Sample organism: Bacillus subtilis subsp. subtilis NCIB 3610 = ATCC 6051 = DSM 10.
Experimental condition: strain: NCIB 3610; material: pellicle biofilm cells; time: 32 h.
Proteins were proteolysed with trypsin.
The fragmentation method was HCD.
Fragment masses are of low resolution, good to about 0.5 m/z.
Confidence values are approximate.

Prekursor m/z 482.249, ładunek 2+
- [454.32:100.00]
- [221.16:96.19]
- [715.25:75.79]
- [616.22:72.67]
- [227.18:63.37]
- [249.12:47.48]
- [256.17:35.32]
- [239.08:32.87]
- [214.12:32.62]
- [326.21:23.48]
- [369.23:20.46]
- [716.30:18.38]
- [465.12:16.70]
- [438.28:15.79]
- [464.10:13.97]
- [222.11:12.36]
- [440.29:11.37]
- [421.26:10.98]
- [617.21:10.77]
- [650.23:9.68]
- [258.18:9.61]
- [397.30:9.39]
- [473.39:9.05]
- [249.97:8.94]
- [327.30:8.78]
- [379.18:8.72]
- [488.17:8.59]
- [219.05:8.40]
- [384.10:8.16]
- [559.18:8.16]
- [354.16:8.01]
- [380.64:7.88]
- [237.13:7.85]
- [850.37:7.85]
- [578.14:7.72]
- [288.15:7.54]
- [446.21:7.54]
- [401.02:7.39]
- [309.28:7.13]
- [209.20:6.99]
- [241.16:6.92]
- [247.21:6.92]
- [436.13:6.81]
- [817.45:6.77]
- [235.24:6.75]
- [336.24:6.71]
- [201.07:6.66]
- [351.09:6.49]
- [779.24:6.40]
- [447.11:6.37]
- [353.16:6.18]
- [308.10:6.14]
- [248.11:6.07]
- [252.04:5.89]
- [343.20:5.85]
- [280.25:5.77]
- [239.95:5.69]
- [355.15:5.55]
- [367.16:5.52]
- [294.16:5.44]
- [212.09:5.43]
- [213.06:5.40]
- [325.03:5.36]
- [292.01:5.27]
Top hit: TFVGASPER
Posterior probability: 98%
Could also be: none found
Modifications: none; Chemical formula: C42H66N12O14; Theoretical neutral mass: 962.4821 Da; Intensity explained: 35%; Bond coverage: 5 of 8; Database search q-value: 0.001; Taxon: Bacillus subtilis; Precursor neutral mass: 962.483 Da
What each peak is:
- 221.16: a2
- 249.12: b2
- 384.10: y3-NH3
- 401.02: y3
- 473.39: precursor-H2O++
- 488.17: y4
- 559.18: y5
- 616.22: y6
- 617.21: y6 isotope
- 715.25: y7
- 716.30: y7 isotope